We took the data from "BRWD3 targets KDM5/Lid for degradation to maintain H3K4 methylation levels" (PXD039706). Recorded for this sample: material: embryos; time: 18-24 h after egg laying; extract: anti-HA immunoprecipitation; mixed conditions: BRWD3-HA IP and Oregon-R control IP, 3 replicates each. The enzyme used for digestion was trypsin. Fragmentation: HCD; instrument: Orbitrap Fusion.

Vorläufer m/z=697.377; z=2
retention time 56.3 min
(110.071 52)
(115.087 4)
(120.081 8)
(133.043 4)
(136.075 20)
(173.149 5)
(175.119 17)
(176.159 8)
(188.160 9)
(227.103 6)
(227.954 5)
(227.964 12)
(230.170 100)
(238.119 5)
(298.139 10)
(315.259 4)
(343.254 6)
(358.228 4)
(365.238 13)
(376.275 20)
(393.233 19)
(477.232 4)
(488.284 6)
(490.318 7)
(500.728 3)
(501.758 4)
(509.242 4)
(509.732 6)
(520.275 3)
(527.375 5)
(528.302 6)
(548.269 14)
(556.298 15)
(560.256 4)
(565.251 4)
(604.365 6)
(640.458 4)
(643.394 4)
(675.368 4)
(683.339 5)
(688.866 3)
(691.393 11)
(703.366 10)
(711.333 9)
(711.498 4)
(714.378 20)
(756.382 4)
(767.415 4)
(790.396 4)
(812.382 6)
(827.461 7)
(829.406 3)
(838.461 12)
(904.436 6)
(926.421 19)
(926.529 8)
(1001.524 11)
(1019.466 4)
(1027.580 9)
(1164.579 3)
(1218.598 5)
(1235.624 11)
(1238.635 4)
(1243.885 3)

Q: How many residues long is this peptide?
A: 7 residues in total.

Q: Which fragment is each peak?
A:
376.275 → y_1 +K[TMT6plex]
490.318 → y_2 +N
604.365 → y_3 +N
691.393 → y_4 +S
838.461 → y_5 +F
1001.524 → y_6 +Y
393.233 → b_1 +[TMT6plex]-Y
556.298 → b_2 +Y
703.366 → b_3 +F
790.396 → b_4 +S
904.436 → b_5 +N
365.238 → a_1
528.302 → a_2
675.368 → a_3
688.866 → prec-NH3²⁺
120.081 → imm. F
136.075 → imm. Y
230.170 → whole tag

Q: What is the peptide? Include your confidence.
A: [TMT6plex]-YYFSNNK[TMT6plex] - 0.99

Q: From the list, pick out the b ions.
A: b1, b2, b3, b4 and b5.

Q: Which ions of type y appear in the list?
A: y1, y2, y3, y4, y5 and y6.

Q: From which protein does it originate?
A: Lambik (lbk, A1ZAB1), residues 986 to 992; it is shared, with other genes numbering 1.

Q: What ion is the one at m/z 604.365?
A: The peak at m/z 604.365 is assigned to y_3, which represents the last 3 residues (NNK), charge 1+.